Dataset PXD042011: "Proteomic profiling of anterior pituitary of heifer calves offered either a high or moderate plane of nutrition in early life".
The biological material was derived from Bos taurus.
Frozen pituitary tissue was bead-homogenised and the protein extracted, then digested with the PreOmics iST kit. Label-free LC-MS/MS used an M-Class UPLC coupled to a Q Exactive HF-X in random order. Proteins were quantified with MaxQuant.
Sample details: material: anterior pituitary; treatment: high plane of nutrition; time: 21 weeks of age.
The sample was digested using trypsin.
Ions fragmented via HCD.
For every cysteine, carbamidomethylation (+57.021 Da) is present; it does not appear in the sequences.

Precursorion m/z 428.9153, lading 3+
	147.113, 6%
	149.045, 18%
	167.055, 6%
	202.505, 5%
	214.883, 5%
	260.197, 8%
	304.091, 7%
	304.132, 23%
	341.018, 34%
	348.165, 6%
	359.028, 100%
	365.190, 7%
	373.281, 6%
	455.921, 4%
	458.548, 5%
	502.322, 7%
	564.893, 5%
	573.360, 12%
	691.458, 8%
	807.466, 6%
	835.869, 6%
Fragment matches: 147.11 [y1] | 260.20 [y2] | 373.28 [y3] | 502.32 [y4] | 573.36 [y5] | 807.47 [y7] | 365.19 [b3] | 348.17 [b3-NH3]
Best match: LNHLSFAELLK - 99%
Modifications: none; Molecular formula: C60H97N15O16; Monoisotopic mass: 1283.7238 Da; Mass error: +0.2 ppm; Explained intensity: 20%; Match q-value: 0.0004; Measured neutral mass: 1283.724 Da; Residues whose order the peaks leave open: L1-H3, S5-F6